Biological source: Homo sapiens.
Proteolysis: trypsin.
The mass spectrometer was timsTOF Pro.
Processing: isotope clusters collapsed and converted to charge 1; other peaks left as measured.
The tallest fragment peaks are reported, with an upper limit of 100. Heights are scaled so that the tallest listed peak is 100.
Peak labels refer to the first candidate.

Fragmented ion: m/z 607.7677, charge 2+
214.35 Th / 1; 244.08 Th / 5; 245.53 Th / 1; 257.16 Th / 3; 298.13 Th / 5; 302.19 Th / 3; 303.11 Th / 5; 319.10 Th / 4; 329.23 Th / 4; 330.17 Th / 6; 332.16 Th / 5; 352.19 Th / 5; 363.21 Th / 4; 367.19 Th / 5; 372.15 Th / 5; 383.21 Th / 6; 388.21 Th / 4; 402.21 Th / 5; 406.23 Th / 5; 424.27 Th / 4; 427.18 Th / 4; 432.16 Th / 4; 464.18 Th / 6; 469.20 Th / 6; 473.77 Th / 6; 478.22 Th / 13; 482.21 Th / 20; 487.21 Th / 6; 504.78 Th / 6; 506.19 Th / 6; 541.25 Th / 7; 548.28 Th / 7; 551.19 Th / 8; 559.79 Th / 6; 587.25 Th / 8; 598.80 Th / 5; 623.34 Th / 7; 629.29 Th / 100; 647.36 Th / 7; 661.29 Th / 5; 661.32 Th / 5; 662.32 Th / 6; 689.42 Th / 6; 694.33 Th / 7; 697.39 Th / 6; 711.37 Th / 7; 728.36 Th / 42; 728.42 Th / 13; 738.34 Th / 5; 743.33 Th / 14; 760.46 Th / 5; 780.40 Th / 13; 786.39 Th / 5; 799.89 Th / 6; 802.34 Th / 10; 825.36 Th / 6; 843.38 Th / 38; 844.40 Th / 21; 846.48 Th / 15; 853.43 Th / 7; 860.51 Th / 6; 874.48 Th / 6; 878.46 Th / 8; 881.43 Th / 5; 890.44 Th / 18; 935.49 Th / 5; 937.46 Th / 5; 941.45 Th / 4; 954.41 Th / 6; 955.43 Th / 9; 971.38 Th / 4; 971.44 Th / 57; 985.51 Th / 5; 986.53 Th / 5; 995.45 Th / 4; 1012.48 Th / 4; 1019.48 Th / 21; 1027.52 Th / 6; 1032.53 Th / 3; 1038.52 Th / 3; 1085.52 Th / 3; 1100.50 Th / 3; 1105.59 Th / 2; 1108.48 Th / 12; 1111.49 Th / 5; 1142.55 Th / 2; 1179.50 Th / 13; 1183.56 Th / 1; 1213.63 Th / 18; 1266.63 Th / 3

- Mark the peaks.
  372.15 b3; 482.21 y3; 541.25 y8-H2O^2+; 629.29 y4; 728.36 y5; 825.36 y6-H2O; 843.38 y6; 954.41 y7-NH3; 971.44 y7

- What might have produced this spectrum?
  - DQQDVFC[Carbamidomethyl]FR, probability 0.99